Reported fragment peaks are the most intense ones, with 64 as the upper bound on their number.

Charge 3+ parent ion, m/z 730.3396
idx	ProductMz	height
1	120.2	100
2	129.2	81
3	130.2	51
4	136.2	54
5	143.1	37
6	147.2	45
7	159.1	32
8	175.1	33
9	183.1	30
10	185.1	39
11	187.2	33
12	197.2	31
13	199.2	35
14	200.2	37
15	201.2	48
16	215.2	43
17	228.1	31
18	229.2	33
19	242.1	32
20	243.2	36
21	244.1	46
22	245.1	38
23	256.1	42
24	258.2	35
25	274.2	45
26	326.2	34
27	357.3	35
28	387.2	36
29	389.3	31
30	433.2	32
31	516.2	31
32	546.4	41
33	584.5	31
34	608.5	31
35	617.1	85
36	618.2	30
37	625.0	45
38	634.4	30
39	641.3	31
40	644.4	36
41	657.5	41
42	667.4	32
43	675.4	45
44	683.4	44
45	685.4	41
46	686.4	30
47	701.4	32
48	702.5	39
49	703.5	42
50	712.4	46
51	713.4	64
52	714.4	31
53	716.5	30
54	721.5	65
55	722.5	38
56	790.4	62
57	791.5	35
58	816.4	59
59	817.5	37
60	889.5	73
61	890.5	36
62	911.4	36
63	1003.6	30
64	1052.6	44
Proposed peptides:
- [Carbamidomethyl]-VAETGEDGLEELVDELNDGK (moderate, 75%)
- another sequence or form (very low, 25%)
Peak labels: y(1) (147.2) | y(4) (433.2) | y(5) (546.4) | y(6) (675.4) | y(7) (790.4) | y(8) (889.5) | b(2) (228.1) | b(3) (357.3) | b(6) (644.4) | b(8) (816.4) | a(2) (200.2) | a(1) or y(1)-H2O (129.2) | y(7) M+1 (791.5) | b(8) M+1 (817.5) | y(8) M+1 (890.5)

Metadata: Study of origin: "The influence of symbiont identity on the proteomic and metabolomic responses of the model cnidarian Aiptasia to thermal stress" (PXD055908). The sample originates from Exaiptasia diaphana. Conditions of this sample: material: host tissue fraction (symbionts removed). The peptides result from digestion with trypsin. MS/MS on Orbitrap Fusion Lumos, fragmentation by HCD. MS2 resolution: low (0.5 m/z tolerance).